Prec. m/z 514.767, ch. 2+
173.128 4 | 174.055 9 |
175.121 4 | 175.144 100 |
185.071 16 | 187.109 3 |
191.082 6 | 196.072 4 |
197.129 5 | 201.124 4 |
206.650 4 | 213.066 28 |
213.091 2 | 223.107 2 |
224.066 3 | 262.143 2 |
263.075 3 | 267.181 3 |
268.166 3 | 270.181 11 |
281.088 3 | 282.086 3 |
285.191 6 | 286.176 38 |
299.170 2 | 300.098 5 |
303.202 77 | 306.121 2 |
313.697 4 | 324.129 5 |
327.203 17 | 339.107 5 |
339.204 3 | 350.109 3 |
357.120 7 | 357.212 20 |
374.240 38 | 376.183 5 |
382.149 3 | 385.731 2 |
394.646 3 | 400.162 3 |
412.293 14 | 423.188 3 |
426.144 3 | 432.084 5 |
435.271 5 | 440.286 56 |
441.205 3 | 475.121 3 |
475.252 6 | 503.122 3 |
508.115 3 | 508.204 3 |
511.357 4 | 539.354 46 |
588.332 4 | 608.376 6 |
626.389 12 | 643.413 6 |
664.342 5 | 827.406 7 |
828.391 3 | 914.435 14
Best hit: [Gln->pyro-Glu]-QLDTLVNDK
How sure: likely
Other possibilities: ISYNDFLR as its M+1 isotope, long shot
Different peptides fit this precursor.
Annotation for the first candidate:
  197.129 a2
  262.143 y2
  376.183 y3
  423.188 b4-H2O
  441.205 b4
  475.252 y4
  588.332 y5

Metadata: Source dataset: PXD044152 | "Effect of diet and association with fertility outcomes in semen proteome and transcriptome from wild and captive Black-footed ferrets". Sampled organism(s): Mustela nigripes. Semen pellets lysed in RIPA buffer with protease/phosphatase inhibitors; S-Trap tryptic digestion; C18 nanoLC (60 min) on Orbitrap Exploris 480, data-dependent top-30 HCD acquisition; label-free quantification with MSFragger/IonQuant. Digestion protease: trypsin.